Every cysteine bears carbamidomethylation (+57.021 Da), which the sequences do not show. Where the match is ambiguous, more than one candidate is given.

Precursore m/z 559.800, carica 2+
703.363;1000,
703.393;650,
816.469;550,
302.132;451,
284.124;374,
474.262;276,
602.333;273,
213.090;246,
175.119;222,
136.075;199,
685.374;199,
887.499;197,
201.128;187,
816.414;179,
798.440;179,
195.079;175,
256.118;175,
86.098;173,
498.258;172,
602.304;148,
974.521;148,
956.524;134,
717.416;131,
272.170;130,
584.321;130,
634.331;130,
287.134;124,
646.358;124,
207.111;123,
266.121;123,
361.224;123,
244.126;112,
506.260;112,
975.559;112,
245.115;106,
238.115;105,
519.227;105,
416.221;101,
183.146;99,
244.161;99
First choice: [Acetyl]-M[Oxidation]LLGQKSQR
P(correct): 0.99
Chemical formula: C46H83N15O15S | Bond coverage: 5 of 8 | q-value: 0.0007 | Organism: Homo sapiens | Observed mass: 1117.585 Da | Order taken from the database: M1-L2, Q5-S7
Annotation:
m/z 175.119: y1
m/z 646.358: y5
m/z 703.393: y6
m/z 816.469: y7
m/z 416.221: b3
m/z 816.414: b7
m/z 685.374: y6-H2O
m/z 86.098: imm(L/I)

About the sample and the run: The biological material was derived from Homo sapiens. Sample details: strain: induced pluripotent stem cell line 606A1, passage 46; material: cell lysate. For digestion, trypsin was used. Spectra from TripleTOF 5600.